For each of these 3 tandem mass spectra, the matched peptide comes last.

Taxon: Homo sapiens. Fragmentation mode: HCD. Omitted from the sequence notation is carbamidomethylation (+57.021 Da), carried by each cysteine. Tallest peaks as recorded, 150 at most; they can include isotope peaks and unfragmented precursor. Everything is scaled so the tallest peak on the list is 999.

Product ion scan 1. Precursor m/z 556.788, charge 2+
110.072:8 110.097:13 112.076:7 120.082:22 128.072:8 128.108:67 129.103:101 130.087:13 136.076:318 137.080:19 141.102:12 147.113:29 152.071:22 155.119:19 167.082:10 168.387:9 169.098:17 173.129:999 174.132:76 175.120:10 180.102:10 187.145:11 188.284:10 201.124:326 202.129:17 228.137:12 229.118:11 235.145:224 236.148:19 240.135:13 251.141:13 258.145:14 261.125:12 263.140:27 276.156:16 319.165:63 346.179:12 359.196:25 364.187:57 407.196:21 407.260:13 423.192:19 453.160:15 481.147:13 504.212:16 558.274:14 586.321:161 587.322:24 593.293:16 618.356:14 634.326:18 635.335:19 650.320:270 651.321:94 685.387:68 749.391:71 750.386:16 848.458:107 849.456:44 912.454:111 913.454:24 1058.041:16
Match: TVYVGGLM(ox)EK
How sure: 99%
Molecular formula: C49H81N11O16S
Assignments:
129.103	y1-H2O+
130.087	y1-NH3+
136.076	Y immonium
137.080	Y immonium iso1
147.113	y1+
173.129	a2+
174.132	a2+ iso1
201.124	b2+
202.129	b2+ iso1
228.137	internal-GGL
235.145	internal-VY-CO
236.148	internal-VY-CO iso1
258.145	y2-H2O+
263.140	internal-VY
276.156	y2+
346.179	b3-H2O+
359.196	y3-CH4SO+
364.187	b3+
423.192	y3+
586.321	y6-CH4SO+
587.322	y6-CH4SO+ iso1
593.293	y5+
650.320	y6+
651.321	y6+ iso1
685.387	y7-CH4SO+
749.391	y7+
848.458	y8-CH4SO+
849.456	y8-CH4SO+ iso1
912.454	y8+
913.454	y8+ iso1

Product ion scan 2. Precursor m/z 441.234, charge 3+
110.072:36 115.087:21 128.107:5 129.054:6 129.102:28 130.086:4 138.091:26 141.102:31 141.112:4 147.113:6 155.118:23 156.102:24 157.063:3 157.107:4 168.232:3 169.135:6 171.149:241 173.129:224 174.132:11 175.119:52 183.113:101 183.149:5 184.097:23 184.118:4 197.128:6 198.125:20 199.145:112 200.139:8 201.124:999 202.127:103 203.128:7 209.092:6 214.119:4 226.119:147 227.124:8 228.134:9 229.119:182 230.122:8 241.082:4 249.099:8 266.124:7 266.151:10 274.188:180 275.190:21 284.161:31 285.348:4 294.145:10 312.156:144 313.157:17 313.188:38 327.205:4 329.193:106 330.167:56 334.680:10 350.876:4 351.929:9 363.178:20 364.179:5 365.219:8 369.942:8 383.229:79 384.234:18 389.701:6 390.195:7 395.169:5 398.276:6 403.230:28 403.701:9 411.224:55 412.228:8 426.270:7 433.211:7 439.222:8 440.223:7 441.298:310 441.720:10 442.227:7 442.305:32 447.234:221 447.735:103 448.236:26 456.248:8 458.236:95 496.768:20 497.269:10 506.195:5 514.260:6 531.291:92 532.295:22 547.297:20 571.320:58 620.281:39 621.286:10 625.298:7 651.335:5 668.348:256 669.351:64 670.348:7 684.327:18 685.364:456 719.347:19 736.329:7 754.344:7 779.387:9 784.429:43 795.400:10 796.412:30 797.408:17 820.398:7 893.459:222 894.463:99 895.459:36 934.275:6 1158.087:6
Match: DLTVPQHQEVR
How sure: 99%
Molecular formula: C56H92N18O19
Assignments:
110.072	H immonium
157.107	y1-H2O+
169.135	internal-VP-CO
175.119	y1+
197.128	internal-VP
198.125	internal-PQ-CO
201.124	a2+
202.127	a2+ iso1
203.128	a2+ iso2
226.119	internal-PQ
227.124	internal-PQ iso1
229.119	b2+
230.122	b2+ iso1
266.124	internal-QH
266.151	y4++
274.188	y2+
275.190	y2+ iso1
312.156	b3-H2O+
313.157	b3-H2O+ iso1
330.167	b3+
334.680	y5++
363.178	internal-PQH
364.179	internal-PQH iso1
389.701	y6-H2O++
390.195	y6-NH3++
395.169	internal-HQE
403.230	y3+
411.224	b4-H2O+
412.228	b4-H2O+ iso1
447.234	y7++
447.735	y7++ iso1
448.236	y7++ iso2
496.768	y8++
497.269	y8++ iso1
514.260	y4-NH3+
531.291	y4+
532.295	y4+ iso1
547.297	y9++
620.281	internal-PQHQE
621.286	internal-PQHQE iso1
668.348	y5+
669.351	y5+ iso1
719.347	internal-PQHQEV
779.387	y6-NH3+
796.412	y6+
797.408	y6+ iso1
893.459	y7+
894.463	y7+ iso1
895.459	y7+ iso2

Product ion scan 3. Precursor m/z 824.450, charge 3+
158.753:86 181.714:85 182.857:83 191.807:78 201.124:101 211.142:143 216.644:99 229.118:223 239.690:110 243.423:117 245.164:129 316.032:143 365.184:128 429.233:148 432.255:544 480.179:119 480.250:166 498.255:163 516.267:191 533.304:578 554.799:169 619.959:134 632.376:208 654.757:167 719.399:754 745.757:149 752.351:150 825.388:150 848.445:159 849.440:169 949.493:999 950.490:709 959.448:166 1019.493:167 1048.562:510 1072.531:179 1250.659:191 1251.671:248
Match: LDLSSPGPVEILTTVTESVTGISR
How sure: 90%
Molecular formula: C107H183N27O39
Assignments:
201.124	a2+
229.118	b2+
429.233	b4+
432.255	y4+
498.255	b5-H2O+
516.267	b5+
533.304	y5+
632.376	y6+
719.399	y7+
848.445	y8+
949.493	y9+
950.490	y9+ iso1
1048.562	y10+
1250.659	y12+
1251.671	y12+ iso1